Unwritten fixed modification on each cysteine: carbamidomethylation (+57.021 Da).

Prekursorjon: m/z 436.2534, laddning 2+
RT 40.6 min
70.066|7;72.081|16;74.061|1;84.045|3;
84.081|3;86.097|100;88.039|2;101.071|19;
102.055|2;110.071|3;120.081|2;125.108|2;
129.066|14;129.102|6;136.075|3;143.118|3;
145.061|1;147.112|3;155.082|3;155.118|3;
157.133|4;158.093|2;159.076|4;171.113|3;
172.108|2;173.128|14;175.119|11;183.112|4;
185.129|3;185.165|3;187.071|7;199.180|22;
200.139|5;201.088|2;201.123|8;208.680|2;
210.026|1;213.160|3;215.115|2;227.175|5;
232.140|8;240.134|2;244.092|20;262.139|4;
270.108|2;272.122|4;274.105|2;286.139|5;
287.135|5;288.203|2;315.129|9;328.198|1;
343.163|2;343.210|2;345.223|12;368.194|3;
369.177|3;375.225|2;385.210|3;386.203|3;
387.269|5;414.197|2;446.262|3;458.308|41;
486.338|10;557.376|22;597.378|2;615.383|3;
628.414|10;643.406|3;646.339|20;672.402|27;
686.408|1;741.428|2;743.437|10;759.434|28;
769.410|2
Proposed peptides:
1. GADAVLIGR (0.99)
Chemical formula: C37H66N12O12 | Theoretical neutral mass: 870.4923 Da | Mass error: -0.1 ppm | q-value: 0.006 | Species: Amycolatopsis mediterranei | Neutral mass: 870.492 Da
Annotated peaks: 86.097 is imm(L/I), 458.308 is y4+, 199.180 is internal-LI-CO, 557.376 is y5+, 244.092 is b3+, 101.071 is a2+, 72.081 is imm(V), 129.066 is b2+, 345.223 is y3+, 175.119 is y1+, 743.437 is y7+, 628.414 is y6+, 315.129 is b4+, 232.140 is y2+, 187.071 is internal-AD, 287.135 is a4+, 227.175 is internal-LI, 286.139 is internal-DAV, 159.076 is internal-AD-CO, 143.118 is internal-AV-CO, 213.160 is internal-VL, 386.203 is a5+, 185.165 is internal-VL-CO, 171.113 is internal-AV, 215.115 is y2-NH3+, 88.039 is imm(D), 414.197 is b5+, 158.093 is y1-NH3+, 328.198 is y3-NH3+
Probable co-eluting peptide: LSGEVVLR/2 at m/z 436.76, with 201.123 is b2+, 288.203 is y2+, 387.269 is y3+, 486.338 is y4+, 615.383 is y5+, 672.402 is y6+, 759.434 is y7+

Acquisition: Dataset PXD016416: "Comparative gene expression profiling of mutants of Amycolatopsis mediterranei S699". The sample derives from Amycolatopsis mediterranei S699. The sample: material: cells. Digestion: trypsin. Instrument | Q Exactive.